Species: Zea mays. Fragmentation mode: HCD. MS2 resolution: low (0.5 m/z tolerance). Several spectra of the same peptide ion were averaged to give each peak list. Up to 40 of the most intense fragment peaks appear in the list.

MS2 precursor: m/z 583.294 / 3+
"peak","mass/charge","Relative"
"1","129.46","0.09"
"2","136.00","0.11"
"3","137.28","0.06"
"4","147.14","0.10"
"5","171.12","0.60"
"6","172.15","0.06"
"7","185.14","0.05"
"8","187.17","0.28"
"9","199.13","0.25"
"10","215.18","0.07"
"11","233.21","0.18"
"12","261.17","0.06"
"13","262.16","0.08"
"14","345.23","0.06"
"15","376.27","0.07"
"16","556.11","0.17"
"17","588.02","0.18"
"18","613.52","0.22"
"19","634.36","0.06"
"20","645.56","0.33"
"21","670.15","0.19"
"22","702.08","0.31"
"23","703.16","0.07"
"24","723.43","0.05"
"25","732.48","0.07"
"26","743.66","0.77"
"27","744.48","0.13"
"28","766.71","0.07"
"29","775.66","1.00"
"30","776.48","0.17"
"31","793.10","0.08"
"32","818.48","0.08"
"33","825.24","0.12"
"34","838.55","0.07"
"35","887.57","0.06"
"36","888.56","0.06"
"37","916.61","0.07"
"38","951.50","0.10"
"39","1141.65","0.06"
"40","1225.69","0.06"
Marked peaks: 147.14 y1; 262.16 y2; 634.36 y5; 818.48 y7; 588.02 y10(2+); 645.56 y11(2+); 702.08 y12(2+); 775.66 y13(2+); 825.24 y14(2+); 199.13 b2; 670.15 b12(2+); 743.66 b13(2+); 171.12 a2
Putative peptide: VVFLDAERPSPQM(ox)DK (high)
Monoisotopic mass: 1746.8611 Da | Share of listed intensity explained: 61% | Residues whose order the peaks leave open: A6-R8, P9-S10, P11-Q12